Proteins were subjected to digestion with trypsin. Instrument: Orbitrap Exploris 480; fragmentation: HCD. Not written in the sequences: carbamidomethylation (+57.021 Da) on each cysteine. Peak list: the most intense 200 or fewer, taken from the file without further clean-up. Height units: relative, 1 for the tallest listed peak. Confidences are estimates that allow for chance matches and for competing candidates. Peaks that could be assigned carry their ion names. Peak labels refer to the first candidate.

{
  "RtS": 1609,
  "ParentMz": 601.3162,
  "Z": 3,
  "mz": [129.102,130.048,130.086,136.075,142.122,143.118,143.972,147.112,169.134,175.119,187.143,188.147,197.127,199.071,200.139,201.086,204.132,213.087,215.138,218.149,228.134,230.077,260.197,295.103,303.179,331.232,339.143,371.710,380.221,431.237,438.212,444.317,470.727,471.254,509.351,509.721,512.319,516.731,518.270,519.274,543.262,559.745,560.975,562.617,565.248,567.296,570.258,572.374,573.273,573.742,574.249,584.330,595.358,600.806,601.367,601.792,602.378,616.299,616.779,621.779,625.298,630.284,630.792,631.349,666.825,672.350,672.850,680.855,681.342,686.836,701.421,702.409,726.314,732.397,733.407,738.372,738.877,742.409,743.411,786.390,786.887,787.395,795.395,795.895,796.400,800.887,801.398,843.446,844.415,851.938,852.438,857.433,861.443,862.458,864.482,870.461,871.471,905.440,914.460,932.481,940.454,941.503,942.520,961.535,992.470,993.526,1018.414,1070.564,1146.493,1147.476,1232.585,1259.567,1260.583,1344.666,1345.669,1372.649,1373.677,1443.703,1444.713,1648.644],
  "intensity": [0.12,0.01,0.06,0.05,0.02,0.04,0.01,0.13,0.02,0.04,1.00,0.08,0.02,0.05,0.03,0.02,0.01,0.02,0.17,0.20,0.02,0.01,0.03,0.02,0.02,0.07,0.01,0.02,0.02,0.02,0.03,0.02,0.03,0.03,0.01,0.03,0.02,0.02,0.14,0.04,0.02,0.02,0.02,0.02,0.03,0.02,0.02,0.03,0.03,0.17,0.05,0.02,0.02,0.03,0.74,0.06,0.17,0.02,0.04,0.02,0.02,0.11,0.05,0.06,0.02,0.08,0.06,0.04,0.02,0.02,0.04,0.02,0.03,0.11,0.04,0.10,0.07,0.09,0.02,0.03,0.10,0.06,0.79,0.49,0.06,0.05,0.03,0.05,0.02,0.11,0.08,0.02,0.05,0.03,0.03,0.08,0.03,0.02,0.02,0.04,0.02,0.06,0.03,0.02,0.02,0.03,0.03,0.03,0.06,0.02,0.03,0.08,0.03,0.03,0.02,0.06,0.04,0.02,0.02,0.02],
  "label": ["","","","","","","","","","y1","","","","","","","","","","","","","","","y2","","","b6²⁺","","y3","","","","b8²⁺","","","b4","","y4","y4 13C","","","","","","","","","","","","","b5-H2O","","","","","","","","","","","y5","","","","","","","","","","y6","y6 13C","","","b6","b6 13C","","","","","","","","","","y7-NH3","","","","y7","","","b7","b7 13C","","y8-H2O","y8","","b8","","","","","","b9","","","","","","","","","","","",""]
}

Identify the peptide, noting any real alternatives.
IRIETEQAETLSQQR (0.99)

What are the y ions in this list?
y1, y2, y3, y4, y5, y6, y7 and y8.